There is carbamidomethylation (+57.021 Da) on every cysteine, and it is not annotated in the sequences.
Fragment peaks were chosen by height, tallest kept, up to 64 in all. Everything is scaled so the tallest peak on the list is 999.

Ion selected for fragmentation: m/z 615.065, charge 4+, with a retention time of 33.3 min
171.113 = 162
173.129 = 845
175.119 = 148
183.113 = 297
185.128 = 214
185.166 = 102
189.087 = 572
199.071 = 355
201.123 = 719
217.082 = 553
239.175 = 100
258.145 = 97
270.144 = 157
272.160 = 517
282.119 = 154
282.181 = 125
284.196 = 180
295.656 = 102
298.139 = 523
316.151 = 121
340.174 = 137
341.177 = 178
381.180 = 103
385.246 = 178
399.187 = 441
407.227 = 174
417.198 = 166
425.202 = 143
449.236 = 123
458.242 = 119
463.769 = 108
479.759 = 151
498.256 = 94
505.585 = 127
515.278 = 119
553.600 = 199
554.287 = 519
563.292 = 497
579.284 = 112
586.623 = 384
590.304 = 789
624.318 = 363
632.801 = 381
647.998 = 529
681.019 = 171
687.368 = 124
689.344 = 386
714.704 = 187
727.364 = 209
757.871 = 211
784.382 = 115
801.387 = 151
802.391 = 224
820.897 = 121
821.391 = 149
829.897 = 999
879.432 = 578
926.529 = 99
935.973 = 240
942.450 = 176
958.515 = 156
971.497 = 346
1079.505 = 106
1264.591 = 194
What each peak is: 175.119 y1 | 590.304 y5 | 295.656 y5++ | 727.364 y6 | 942.450 y8 | 1079.505 y9 | 1264.591 y12 | 632.801 y12++ | 689.344 y13++ | 757.871 y14++ | 505.585 y14+++ | 801.387 y15++ | 829.897 y16++ | 553.600 y16+++ | 879.432 y17++ | 586.623 y17+++ | 935.973 y18++ | 624.318 y18+++ | 971.497 y19++ | 647.998 y19+++ | 681.019 y20+++ | 714.704 y21+++ | 217.082 b2 | 316.151 b3 | 417.198 b4 | 820.897 y16-H2O++ | 821.391 y16-NH3++ | 199.071 b2-H2O | 298.139 b3-H2O | 399.187 b4-H2O | 498.256 b5-H2O | 189.087 a2 | 171.113 int(VA) | 173.129 int(TV-CO) | 183.113 int(TV-H2O) | 185.128 int(AL) | 201.123 int(TV) | 272.160 int(TVA) | 282.119 int(GSH) | 284.196 int(VAL) | 385.246 int(TVAL)
Interpretation: DTVTVALVGSHLGGAHSQHPFGNR - 0.99
Monoisotopic mass: 2456.2309 Da; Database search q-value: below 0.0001; Residues whose order the peaks leave open: D1-T2, G13-A15, S17-Q18, P20-N23

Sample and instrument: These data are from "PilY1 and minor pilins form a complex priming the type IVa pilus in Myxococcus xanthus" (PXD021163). Species sampled: Myxococcus xanthus DK 1622. Sample details: strain: DK1622 derivative. The protease here was trypsin. The instrument used was Q Exactive.